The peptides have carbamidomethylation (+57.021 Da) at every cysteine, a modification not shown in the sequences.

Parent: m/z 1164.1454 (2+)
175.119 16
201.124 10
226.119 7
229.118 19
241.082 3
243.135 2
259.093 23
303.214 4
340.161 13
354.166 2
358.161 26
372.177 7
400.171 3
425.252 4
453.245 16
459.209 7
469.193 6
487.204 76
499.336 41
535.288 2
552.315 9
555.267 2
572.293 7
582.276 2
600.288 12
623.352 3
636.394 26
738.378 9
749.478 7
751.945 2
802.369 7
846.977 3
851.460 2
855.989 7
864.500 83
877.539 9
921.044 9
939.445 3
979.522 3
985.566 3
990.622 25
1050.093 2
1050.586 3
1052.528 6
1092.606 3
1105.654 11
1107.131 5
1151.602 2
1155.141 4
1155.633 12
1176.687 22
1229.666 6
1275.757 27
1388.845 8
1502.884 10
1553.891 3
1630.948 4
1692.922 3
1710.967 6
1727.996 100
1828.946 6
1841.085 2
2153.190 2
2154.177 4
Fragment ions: 175.119 = y1 +R; 303.214 = y2 +K; 499.336 = y4 +PV; 636.394 = y5 +H; 749.478 = y6 +I; 877.539 = y7 +Q; 990.622 = y8 +L; 1105.654 = y9 +D; 1176.687 = y10 +A; 1275.757 = y11 +V; 1388.845 = y12 +I; 1502.884 = y13 +N; 751.945 = y13++; 1630.948 = y14 +Q; 1727.996 = y15 +P; 864.500 = y15++; 1841.085 = y16 +I; 921.044 = y16++; 985.566 = y17++ +E; 1050.093 = y18++ +E; 229.118 = b2 +DL; 358.161 = b3 +E; 487.204 = b4 +E; 600.288 = b5 +I; 939.445 = b8 +PQN; 1052.528 = b9 +I; 1151.602 = b10 +V; 1828.946 = b16; 1710.967 = y15-NH3; 855.989 = y15-NH3++; 469.193 = b4-H2O; 582.276 = b5-H2O; 201.124 = a2; 459.209 = a4; 572.293 = a5; 1155.141 = prec-H2O++; 1155.633 = prec-NH3++; 226.119 = PQ internal; 241.082 = EE-H2O internal; 243.135 = LE internal; 259.093 = EE internal; 340.161 = PQN internal; 354.166 = LEE-H2O internal; 372.177 = LEE internal; 453.245 = IPQN internal; 552.315 = PQNIV internal; 623.352 = PQNIVA internal; 1050.586 = y18++ iso1
Proposed peptide: DLEEIPQNIVADLQIHPVKR (confidence 99%)
Molecular formula: C103H171N29O32
Calculated mass: 2326.2645 Da
Precursor mass error: +5.0 ppm
Share of listed intensity explained: 92%
Backbone bonds with an ion: 17 of 19
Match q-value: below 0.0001
Protein's organism: Photorhabdus laumondii
Precursor neutral mass: 2326.276 Da

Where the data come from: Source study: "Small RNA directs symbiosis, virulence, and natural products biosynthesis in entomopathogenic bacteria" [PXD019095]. The sample material stems from Photorhabdus laumondii. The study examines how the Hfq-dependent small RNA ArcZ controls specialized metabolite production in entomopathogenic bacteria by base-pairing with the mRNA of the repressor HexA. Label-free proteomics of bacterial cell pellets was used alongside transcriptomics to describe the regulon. Cell pellets lysed in deoxycholate buffer, reduced with TCEP, alkylated with chloroacetamide, trypsin digested, desalted on C18 spin columns; nanoLC C18 30 min gradient on Q Exactive Plus, label-free quantification. Digestion was done with trypsin.